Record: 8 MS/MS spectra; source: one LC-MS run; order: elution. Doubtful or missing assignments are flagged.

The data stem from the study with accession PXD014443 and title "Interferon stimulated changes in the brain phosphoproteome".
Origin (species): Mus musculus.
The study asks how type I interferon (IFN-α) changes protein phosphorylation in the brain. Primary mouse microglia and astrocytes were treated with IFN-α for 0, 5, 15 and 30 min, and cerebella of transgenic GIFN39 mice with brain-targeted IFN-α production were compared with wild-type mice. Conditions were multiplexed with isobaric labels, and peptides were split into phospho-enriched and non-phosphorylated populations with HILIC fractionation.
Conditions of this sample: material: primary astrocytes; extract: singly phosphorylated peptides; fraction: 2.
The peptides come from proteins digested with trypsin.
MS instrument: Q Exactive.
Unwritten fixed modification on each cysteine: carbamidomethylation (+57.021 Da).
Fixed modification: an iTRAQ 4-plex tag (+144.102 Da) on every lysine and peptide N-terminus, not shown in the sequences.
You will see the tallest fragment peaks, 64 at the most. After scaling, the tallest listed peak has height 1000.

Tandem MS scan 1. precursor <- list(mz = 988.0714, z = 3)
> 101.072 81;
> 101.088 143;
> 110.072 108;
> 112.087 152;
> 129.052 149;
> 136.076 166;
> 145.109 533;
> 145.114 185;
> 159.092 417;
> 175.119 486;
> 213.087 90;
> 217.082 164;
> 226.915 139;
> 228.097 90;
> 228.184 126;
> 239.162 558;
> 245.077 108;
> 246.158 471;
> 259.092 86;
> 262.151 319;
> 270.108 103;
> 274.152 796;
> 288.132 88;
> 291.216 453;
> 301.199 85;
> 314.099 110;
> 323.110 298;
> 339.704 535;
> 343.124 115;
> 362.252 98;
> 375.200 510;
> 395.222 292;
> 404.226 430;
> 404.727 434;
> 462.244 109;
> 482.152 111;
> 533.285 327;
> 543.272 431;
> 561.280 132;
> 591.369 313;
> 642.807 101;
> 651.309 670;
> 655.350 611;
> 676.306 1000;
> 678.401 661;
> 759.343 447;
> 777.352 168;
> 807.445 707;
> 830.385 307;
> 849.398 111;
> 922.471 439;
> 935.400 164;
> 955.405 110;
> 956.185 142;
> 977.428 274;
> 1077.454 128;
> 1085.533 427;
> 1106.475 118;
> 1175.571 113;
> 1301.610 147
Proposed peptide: ETWDTAEEDSGT[Phospho]DSEYDESGKSR - 0.95
Theoretical neutral mass: 2961.1917 Da; Precursor mass error: +0.2 ppm
Ion assignments:
> 101.072 81 (none);
> 101.088 143 (none);
> 110.072 108 (none);
> 112.087 152 (imm R-NH3);
> 129.052 149 (none);
> 136.076 166 (imm Y);
> 145.109 533 (whole tag);
> 145.114 185 (none);
> 159.092 417 (imm W);
> 175.119 486 (y1);
> 213.087 90 (none);
> 217.082 164 (internal DT);
> 226.915 139 (none);
> 228.097 90 (none);
> 228.184 126 (none);
> 239.162 558 (none);
> 245.077 108 (internal ED);
> 246.158 471 (a1);
> 259.092 86 (internal EE);
> 262.151 319 (y2);
> 270.108 103 (none);
> 274.152 796 (b1);
> 288.132 88 (internal TW);
> 291.216 453 (none);
> 301.199 85 (none);
> 314.099 110 (none);
> 323.110 298 (none);
> 339.704 535 (y5^2+);
> 343.124 115 (none);
> 362.252 98 (none);
> 375.200 510 (b2);
> 395.222 292 (y6-H2O^2+);
> 404.226 430 (y6^2+);
> 404.727 434 (y6^2+ isotope);
> 462.244 109 (none);
> 482.152 111 (none);
> 533.285 327 (a3);
> 543.272 431 (y8^2+);
> 561.280 132 (b3);
> 591.369 313 (y4);
> 642.807 101 (none);
> 651.309 670 (y10^2+);
> 655.350 611 (none);
> 676.306 1000 (b4);
> 678.401 661 (y5);
> 759.343 447 (b5-H2O);
> 777.352 168 (b5);
> 807.445 707 (y6);
> 830.385 307 (b6-H2O);
> 849.398 111 (none);
> 922.471 439 (y7);
> 935.400 164 (none);
> 955.405 110 (prec-H3PO4^3+);
> 956.185 142 (none);
> 977.428 274 (b7);
> 1077.454 128 (none);
> 1085.533 427 (y8);
> 1106.475 118 (b8);
> 1175.571 113 (none);
> 1301.610 147 (y10)

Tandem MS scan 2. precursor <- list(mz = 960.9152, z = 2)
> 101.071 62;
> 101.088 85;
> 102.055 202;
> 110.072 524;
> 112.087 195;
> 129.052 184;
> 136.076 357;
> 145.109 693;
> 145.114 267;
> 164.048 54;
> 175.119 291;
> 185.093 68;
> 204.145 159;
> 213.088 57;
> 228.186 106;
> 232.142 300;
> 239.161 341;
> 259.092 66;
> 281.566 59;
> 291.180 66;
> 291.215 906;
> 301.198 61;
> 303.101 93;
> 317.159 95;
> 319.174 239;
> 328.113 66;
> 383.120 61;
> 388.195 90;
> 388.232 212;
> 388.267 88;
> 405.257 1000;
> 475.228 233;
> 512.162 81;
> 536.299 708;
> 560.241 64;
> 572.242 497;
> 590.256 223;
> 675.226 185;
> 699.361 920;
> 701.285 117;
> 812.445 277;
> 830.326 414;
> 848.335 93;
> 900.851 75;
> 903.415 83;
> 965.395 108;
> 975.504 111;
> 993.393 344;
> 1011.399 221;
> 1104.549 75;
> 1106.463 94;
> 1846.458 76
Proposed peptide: SSS[Phospho]SDEEYIYMNK - 0.55; else SSSS[Phospho]DEEYIYMNK - 0.45
Ion assignments (best match):
> 101.071 62 (none);
> 101.088 85 (none);
> 102.055 202 (imm E);
> 110.072 524 (none);
> 112.087 195 (none);
> 129.052 184 (none);
> 136.076 357 (imm Y);
> 145.109 693 (whole tag);
> 145.114 267 (none);
> 164.048 54 (none);
> 175.119 291 (none);
> 185.093 68 (none);
> 204.145 159 (a1);
> 213.088 57 (none);
> 228.186 106 (none);
> 232.142 300 (b1);
> 239.161 341 (none);
> 259.092 66 (internal EE);
> 281.566 59 (none);
> 291.180 66 (a2);
> 291.215 906 (y1);
> 301.198 61 (none);
> 303.101 93 (none);
> 317.159 95 (none);
> 319.174 239 (b2);
> 328.113 66 (none);
> 383.120 61 (none);
> 388.195 90 (b3-H3PO4);
> 388.232 212 (y2-NH3);
> 388.267 88 (none);
> 405.257 1000 (y2);
> 475.228 233 (b4-H3PO4);
> 512.162 81 (none);
> 536.299 708 (y3);
> 560.241 64 (none);
> 572.242 497 (none);
> 590.256 223 (b5-H3PO4);
> 675.226 185 (none);
> 699.361 920 (y4);
> 701.285 117 (none);
> 812.445 277 (y5);
> 830.326 414 (none);
> 848.335 93 (b7-H3PO4);
> 900.851 75 (none);
> 903.415 83 (none);
> 965.395 108 (none);
> 975.504 111 (y6);
> 993.393 344 (none);
> 1011.399 221 (b8-H3PO4);
> 1104.549 75 (y7);
> 1106.463 94 (none);
> 1846.458 76 (none)

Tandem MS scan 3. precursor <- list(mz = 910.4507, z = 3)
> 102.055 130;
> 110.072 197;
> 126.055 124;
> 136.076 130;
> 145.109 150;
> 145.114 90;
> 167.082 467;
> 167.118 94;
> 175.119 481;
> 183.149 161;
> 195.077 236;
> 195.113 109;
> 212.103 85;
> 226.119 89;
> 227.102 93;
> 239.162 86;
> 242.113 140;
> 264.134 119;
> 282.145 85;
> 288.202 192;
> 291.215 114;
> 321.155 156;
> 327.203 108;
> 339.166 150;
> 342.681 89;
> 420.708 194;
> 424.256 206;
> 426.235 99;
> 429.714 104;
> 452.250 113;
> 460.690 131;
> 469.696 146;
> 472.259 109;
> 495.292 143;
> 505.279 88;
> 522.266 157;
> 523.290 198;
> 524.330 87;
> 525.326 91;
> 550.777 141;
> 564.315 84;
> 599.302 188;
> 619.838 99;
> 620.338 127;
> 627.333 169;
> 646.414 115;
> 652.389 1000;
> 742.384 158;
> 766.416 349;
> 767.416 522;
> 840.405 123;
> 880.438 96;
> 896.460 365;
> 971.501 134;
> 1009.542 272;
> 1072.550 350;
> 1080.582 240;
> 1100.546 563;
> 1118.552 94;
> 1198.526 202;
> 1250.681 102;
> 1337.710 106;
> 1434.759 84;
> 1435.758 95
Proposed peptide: RQES[Phospho]GSSLEPPSGLALEDGAHVLR - 0.90
Theoretical neutral mass: 2728.3303 Da; Precursor mass error: -0.0 ppm
Ion assignments:
> 102.055 130 (imm E);
> 110.072 197 (imm H);
> 126.055 124 (none);
> 136.076 130 (none);
> 145.109 150 (whole tag);
> 145.114 90 (none);
> 167.082 467 (none);
> 167.118 94 (internal PP-CO);
> 175.119 481 (y1);
> 183.149 161 (none);
> 195.077 236 (none);
> 195.113 109 (internal PP);
> 212.103 85 (none);
> 226.119 89 (none);
> 227.102 93 (internal EP);
> 239.162 86 (none);
> 242.113 140 (internal PSG);
> 264.134 119 (internal PPS-H2O);
> 282.145 85 (internal PPS);
> 288.202 192 (y2);
> 291.215 114 (none);
> 321.155 156 (none);
> 327.203 108 (none);
> 339.166 150 (internal PPSG);
> 342.681 89 (b5-H3PO4^2+);
> 420.708 194 (none);
> 424.256 206 (none);
> 426.235 99 (internal PSGLA);
> 429.714 104 (b7-H3PO4^2+);
> 452.250 113 (internal PPSGL);
> 460.690 131 (none);
> 469.696 146 (b7-H2O^2+);
> 472.259 109 (none);
> 495.292 143 (none);
> 505.279 88 (y9^2+);
> 522.266 157 (none);
> 523.290 198 (internal PPSGLA);
> 524.330 87 (y4);
> 525.326 91 (none);
> 550.777 141 (b9-H3PO4^2+);
> 564.315 84 (none);
> 599.302 188 (b10-H3PO4^2+);
> 619.838 99 (none);
> 620.338 127 (none);
> 627.333 169 (b4-H3PO4);
> 646.414 115 (none);
> 652.389 1000 (y6);
> 742.384 158 (none);
> 766.416 349 (y15^2+);
> 767.416 522 (y7);
> 840.405 123 (none);
> 880.438 96 (none);
> 896.460 365 (y8);
> 971.501 134 (b8-H3PO4);
> 1009.542 272 (y9);
> 1072.550 350 (none);
> 1080.582 240 (y10);
> 1100.546 563 (b9-H3PO4);
> 1118.552 94 (none);
> 1198.526 202 (b9);
> 1250.681 102 (y12);
> 1337.710 106 (y13);
> 1434.759 84 (y14);
> 1435.758 95 (y14 isotope)

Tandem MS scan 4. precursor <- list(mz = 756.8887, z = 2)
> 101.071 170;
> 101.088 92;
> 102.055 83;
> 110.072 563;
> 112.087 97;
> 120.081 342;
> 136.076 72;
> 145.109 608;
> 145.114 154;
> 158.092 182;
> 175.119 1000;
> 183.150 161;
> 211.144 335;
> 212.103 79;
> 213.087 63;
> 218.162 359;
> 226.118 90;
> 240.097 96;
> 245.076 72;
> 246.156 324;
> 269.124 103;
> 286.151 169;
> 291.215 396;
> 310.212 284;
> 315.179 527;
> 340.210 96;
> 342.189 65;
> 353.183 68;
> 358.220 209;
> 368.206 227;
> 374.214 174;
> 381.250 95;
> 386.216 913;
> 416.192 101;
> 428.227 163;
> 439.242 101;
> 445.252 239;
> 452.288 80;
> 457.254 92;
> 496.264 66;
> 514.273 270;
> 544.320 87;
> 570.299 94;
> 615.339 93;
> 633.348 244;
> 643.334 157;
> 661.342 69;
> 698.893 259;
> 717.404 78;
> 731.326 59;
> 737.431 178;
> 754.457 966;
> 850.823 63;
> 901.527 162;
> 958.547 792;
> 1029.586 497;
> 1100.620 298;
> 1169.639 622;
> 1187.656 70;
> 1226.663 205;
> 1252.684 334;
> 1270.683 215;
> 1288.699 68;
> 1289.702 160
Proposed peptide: TS[Phospho]AAGFPLVAAQR - 0.95
Theoretical neutral mass: 1511.7619 Da; Precursor mass error: +0.6 ppm
Ion assignments:
> 101.071 170 (imm Q);
> 101.088 92 (none);
> 102.055 83 (none);
> 110.072 563 (none);
> 112.087 97 (imm R-NH3);
> 120.081 342 (imm F);
> 136.076 72 (none);
> 145.109 608 (whole tag);
> 145.114 154 (none);
> 158.092 182 (y1-NH3);
> 175.119 1000 (y1);
> 183.150 161 (internal PL-CO);
> 211.144 335 (internal PL);
> 212.103 79 (none);
> 213.087 63 (none);
> 218.162 359 (a1);
> 226.118 90 (none);
> 240.097 96 (none);
> 245.076 72 (none);
> 246.156 324 (b1);
> 269.124 103 (none);
> 286.151 169 (y2-NH3);
> 291.215 396 (none);
> 310.212 284 (internal PLV);
> 315.179 527 (b2-H3PO4);
> 340.210 96 (none);
> 342.189 65 (none);
> 353.183 68 (none);
> 358.220 209 (none);
> 368.206 227 (none);
> 374.214 174 (y3);
> 381.250 95 (internal PLVA);
> 386.216 913 (b3-H3PO4);
> 416.192 101 (none);
> 428.227 163 (y4-NH3);
> 439.242 101 (none);
> 445.252 239 (y4);
> 452.288 80 (internal PLVAA);
> 457.254 92 (b4-H3PO4);
> 496.264 66 (none);
> 514.273 270 (b5-H3PO4);
> 544.320 87 (y5);
> 570.299 94 (none);
> 615.339 93 (none);
> 633.348 244 (none);
> 643.334 157 (none);
> 661.342 69 (b6-H3PO4);
> 698.893 259 (none);
> 717.404 78 (none);
> 731.326 59 (none);
> 737.431 178 (y7-NH3);
> 754.457 966 (y7);
> 850.823 63 (none);
> 901.527 162 (y8);
> 958.547 792 (y9);
> 1029.586 497 (y10);
> 1100.620 298 (y11);
> 1169.639 622 (y12-H3PO4);
> 1187.656 70 (none);
> 1226.663 205 (none);
> 1252.684 334 (none);
> 1270.683 215 (none);
> 1288.699 68 (none);
> 1289.702 160 (none)

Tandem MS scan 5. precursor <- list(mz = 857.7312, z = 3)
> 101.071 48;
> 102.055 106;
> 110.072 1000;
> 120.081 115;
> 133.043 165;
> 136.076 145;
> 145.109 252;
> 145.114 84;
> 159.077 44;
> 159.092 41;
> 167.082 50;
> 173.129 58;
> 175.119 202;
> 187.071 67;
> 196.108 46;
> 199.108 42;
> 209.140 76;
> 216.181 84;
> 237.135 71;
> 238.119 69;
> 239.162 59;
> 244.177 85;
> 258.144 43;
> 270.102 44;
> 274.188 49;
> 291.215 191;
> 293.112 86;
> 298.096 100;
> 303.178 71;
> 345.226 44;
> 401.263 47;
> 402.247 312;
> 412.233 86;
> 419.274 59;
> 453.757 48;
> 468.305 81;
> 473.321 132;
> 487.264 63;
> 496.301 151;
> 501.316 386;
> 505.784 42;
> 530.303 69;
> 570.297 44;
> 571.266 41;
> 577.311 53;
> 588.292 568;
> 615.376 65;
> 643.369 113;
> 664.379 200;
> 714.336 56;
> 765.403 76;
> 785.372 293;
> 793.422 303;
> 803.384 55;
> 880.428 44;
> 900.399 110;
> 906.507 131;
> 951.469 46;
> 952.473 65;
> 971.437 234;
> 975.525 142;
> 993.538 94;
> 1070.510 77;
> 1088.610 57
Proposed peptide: VTGVYELSLCHVADAGS[Phospho]PGMQR - 0.99
Theoretical neutral mass: 2570.1780 Da; Precursor mass error: -2.4 ppm
Ion assignments:
> 101.071 48 (imm Q);
> 102.055 106 (imm E);
> 110.072 1000 (imm H);
> 120.081 115 (none);
> 133.043 165 (imm C(cam));
> 136.076 145 (imm Y);
> 145.109 252 (whole tag);
> 145.114 84 (none);
> 159.077 44 (internal TG);
> 159.092 41 (none);
> 167.082 50 (none);
> 173.129 58 (none);
> 175.119 202 (y1);
> 187.071 67 (internal AD);
> 196.108 46 (none);
> 199.108 42 (none);
> 209.140 76 (internal HV-CO);
> 216.181 84 (a1);
> 237.135 71 (internal HV);
> 238.119 69 (none);
> 239.162 59 (none);
> 244.177 85 (b1);
> 258.144 43 (internal TGV);
> 270.102 44 (internal CH-CO);
> 274.188 49 (none);
> 291.215 191 (none);
> 293.112 86 (internal YE);
> 298.096 100 (internal CH);
> 303.178 71 (y2);
> 345.226 44 (b2);
> 401.263 47 (none);
> 402.247 312 (b3);
> 412.233 86 (none);
> 419.274 59 (none);
> 453.757 48 (none);
> 468.305 81 (none);
> 473.321 132 (a4);
> 487.264 63 (none);
> 496.301 151 (none);
> 501.316 386 (b4);
> 505.784 42 (none);
> 530.303 69 (none);
> 570.297 44 (none);
> 571.266 41 (y5-NH3);
> 577.311 53 (none);
> 588.292 568 (y5);
> 615.376 65 (none);
> 643.369 113 (none);
> 664.379 200 (b5);
> 714.336 56 (y7-H3PO4);
> 765.403 76 (none);
> 785.372 293 (y8-H3PO4);
> 793.422 303 (b6);
> 803.384 55 (none);
> 880.428 44 (none);
> 900.399 110 (y9-H3PO4);
> 906.507 131 (b7);
> 951.469 46 (none);
> 952.473 65 (none);
> 971.437 234 (y10-H3PO4);
> 975.525 142 (b8-H2O);
> 993.538 94 (b8);
> 1070.510 77 (y11-H3PO4);
> 1088.610 57 (b9-H2O)

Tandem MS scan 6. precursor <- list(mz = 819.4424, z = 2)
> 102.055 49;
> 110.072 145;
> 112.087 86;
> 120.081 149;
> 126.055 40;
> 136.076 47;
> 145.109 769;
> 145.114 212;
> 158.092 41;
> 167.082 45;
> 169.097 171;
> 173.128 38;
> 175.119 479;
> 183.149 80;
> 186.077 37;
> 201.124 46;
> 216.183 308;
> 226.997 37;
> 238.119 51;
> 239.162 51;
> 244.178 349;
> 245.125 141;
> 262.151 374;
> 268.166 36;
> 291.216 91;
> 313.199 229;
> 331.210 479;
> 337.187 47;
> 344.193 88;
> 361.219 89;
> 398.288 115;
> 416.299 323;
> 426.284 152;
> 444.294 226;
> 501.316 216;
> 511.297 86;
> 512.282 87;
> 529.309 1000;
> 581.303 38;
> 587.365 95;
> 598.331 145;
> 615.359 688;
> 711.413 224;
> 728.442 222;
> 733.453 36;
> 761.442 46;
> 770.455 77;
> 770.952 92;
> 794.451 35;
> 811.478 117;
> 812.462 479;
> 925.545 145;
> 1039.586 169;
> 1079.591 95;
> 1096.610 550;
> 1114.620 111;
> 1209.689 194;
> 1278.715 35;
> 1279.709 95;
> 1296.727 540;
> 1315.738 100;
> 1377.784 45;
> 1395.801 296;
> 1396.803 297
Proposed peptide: VSIGNITLS[Phospho]PAVSR - 0.99
Theoretical neutral mass: 1636.8671 Da; Precursor mass error: +1.9 ppm
Ion assignments:
> 102.055 49 (none);
> 110.072 145 (none);
> 112.087 86 (imm R-NH3);
> 120.081 149 (none);
> 126.055 40 (none);
> 136.076 47 (none);
> 145.109 769 (whole tag);
> 145.114 212 (none);
> 158.092 41 (y1-NH3);
> 167.082 45 (none);
> 169.097 171 (internal PA);
> 173.128 38 (internal SI-CO);
> 175.119 479 (y1);
> 183.149 80 (none);
> 186.077 37 (none);
> 201.124 46 (internal SI);
> 216.183 308 (a1);
> 226.997 37 (none);
> 238.119 51 (none);
> 239.162 51 (none);
> 244.178 349 (b1);
> 245.125 141 (y2-NH3);
> 262.151 374 (y2);
> 268.166 36 (internal PAV);
> 291.216 91 (none);
> 313.199 229 (b2-H2O);
> 331.210 479 (b2);
> 337.187 47 (none);
> 344.193 88 (y3-NH3);
> 361.219 89 (y3);
> 398.288 115 (none);
> 416.299 323 (a3);
> 426.284 152 (b3-H2O);
> 444.294 226 (b3);
> 501.316 216 (b4);
> 511.297 86 (y5-H2O);
> 512.282 87 (y5-NH3);
> 529.309 1000 (y5);
> 581.303 38 (none);
> 587.365 95 (a5);
> 598.331 145 (b5-NH3);
> 615.359 688 (b5);
> 711.413 224 (b6-NH3);
> 728.442 222 (b6);
> 733.453 36 (none);
> 761.442 46 (none);
> 770.455 77 (prec-H3PO4^2+);
> 770.952 92 (prec-H3PO4^2+ isotope);
> 794.451 35 (none);
> 811.478 117 (b7-H2O);
> 812.462 479 (b7-NH3);
> 925.545 145 (b8-NH3);
> 1039.586 169 (y10-H3PO4);
> 1079.591 95 (none);
> 1096.610 550 (y11-H3PO4);
> 1114.620 111 (none);
> 1209.689 194 (y12-H3PO4);
> 1278.715 35 (none);
> 1279.709 95 (none);
> 1296.727 540 (y13-H3PO4);
> 1315.738 100 (none);
> 1377.784 45 (none);
> 1395.801 296 (none);
> 1396.803 297 (none)

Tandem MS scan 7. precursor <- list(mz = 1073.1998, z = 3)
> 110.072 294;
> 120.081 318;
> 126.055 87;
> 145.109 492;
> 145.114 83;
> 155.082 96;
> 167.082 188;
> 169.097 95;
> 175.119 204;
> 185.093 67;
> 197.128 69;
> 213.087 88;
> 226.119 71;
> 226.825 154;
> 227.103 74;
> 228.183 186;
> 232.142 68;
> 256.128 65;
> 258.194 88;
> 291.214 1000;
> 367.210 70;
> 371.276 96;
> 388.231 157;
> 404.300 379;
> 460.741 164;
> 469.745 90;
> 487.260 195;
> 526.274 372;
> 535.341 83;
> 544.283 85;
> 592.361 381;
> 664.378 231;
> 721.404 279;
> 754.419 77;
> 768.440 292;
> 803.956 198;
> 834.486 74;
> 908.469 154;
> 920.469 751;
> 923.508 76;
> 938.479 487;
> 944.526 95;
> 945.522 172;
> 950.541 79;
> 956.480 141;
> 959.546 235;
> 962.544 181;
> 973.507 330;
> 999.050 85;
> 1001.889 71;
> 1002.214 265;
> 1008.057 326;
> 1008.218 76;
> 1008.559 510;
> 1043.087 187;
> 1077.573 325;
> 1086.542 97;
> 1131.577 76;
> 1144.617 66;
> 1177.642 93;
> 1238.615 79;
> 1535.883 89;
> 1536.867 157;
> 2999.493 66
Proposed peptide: SYS[Phospho]SKDPS[Phospho]PTLASKVDQLEGMLK - 0.50; else SYSS[Phospho]KDPS[Phospho]PTLASKVDQLEGMLK - 0.40
Ion assignments (best match):
> 110.072 294 (none);
> 120.081 318 (none);
> 126.055 87 (none);
> 145.109 492 (whole tag);
> 145.114 83 (none);
> 155.082 96 (none);
> 167.082 188 (none);
> 169.097 95 (none);
> 175.119 204 (none);
> 185.093 67 (none);
> 197.128 69 (none);
> 213.087 88 (none);
> 226.119 71 (none);
> 226.825 154 (none);
> 227.103 74 (none);
> 228.183 186 (none);
> 232.142 68 (b1);
> 256.128 65 (none);
> 258.194 88 (none);
> 291.214 1000 (y1);
> 367.210 70 (a2);
> 371.276 96 (none);
> 388.231 157 (none);
> 404.300 379 (y2);
> 460.741 164 (none);
> 469.745 90 (b6-H3PO4^2+);
> 487.260 195 (none);
> 526.274 372 (none);
> 535.341 83 (y3);
> 544.283 85 (none);
> 592.361 381 (y4);
> 664.378 231 (none);
> 721.404 279 (y5);
> 754.419 77 (none);
> 768.440 292 (y11^2+);
> 803.956 198 (y12^2+);
> 834.486 74 (y6);
> 908.469 154 (none);
> 920.469 751 (none);
> 923.508 76 (none);
> 938.479 487 (b6-H3PO4);
> 944.526 95 (y7-H2O);
> 945.522 172 (y7-NH3);
> 950.541 79 (y15-H2O^2+);
> 956.480 141 (none);
> 959.546 235 (y15^2+);
> 962.544 181 (y7);
> 973.507 330 (none);
> 999.050 85 (none);
> 1001.889 71 (none);
> 1002.214 265 (none);
> 1008.057 326 (none);
> 1008.218 76 (none);
> 1008.559 510 (none);
> 1043.087 187 (none);
> 1077.573 325 (y8);
> 1086.542 97 (none);
> 1131.577 76 (none);
> 1144.617 66 (none);
> 1177.642 93 (none);
> 1238.615 79 (none);
> 1535.883 89 (y11);
> 1536.867 157 (none);
> 2999.493 66 (none)

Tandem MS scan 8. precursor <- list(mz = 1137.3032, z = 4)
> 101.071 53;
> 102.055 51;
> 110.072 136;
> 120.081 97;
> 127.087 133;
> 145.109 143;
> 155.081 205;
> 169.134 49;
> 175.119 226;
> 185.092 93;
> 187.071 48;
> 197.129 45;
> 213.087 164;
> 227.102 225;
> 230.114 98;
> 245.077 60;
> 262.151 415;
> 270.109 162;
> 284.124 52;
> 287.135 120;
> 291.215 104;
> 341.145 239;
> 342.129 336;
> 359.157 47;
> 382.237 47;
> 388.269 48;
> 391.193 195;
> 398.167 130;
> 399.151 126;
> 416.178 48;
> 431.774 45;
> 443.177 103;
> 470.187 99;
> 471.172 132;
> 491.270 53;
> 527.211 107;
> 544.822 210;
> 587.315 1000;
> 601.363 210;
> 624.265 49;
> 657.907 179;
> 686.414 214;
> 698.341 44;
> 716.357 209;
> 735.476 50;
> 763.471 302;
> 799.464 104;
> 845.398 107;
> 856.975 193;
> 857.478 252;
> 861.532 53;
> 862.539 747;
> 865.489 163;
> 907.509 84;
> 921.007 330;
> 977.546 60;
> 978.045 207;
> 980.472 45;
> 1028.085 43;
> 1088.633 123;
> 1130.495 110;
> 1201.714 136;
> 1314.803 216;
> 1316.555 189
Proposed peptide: AFQKVPELLGPEDQLVLGPDQPEDEVGESS[Phospho]EEEPVESR - 0.50; else AFQKVPELLGPEDQLVLGPDQPEDEVGES[Phospho]SEEEPVESR - 0.50
Ion assignments (best match):
> 101.071 53 (imm Q);
> 102.055 51 (imm E);
> 110.072 136 (none);
> 120.081 97 (imm F);
> 127.087 133 (internal GP-CO);
> 145.109 143 (whole tag);
> 155.081 205 (internal GP);
> 169.134 49 (internal VP-CO);
> 175.119 226 (y1);
> 185.092 93 (internal PD-CO);
> 187.071 48 (internal GE);
> 197.129 45 (internal VP);
> 213.087 164 (internal PD);
> 227.102 225 (internal PE);
> 230.114 98 (none);
> 245.077 60 (internal ED);
> 262.151 415 (y2);
> 270.109 162 (internal GPD);
> 284.124 52 (internal GPE);
> 287.135 120 (none);
> 291.215 104 (none);
> 341.145 239 (internal PDQ);
> 342.129 336 (internal PED);
> 359.157 47 (none);
> 382.237 47 (b4^2+);
> 388.269 48 (none);
> 391.193 195 (y3);
> 398.167 130 (internal GPDQ);
> 399.151 126 (internal GPED);
> 416.178 48 (none);
> 431.774 45 (b5^2+);
> 443.177 103 (none);
> 470.187 99 (internal PEDQ);
> 471.172 132 (internal PEDE);
> 491.270 53 (b3);
> 527.211 107 (none);
> 544.822 210 (b7^2+);
> 587.315 1000 (y5);
> 601.363 210 (b8^2+);
> 624.265 49 (none);
> 657.907 179 (b9^2+);
> 686.414 214 (b10^2+);
> 698.341 44 (y6-H2O);
> 716.357 209 (y6);
> 735.476 50 (a4);
> 763.471 302 (b4);
> 799.464 104 (b12^2+);
> 845.398 107 (y7);
> 856.975 193 (b13^2+);
> 857.478 252 (b13^2+ isotope);
> 861.532 53 (none);
> 862.539 747 (b5);
> 865.489 163 (none);
> 907.509 84 (none);
> 921.007 330 (b14^2+);
> 977.546 60 (b15^2+);
> 978.045 207 (none);
> 980.472 45 (none);
> 1028.085 43 (none);
> 1088.633 123 (b7);
> 1130.495 110 (y10-H3PO4);
> 1201.714 136 (b8);
> 1314.803 216 (b9);
> 1316.555 189 (y12-H3PO4)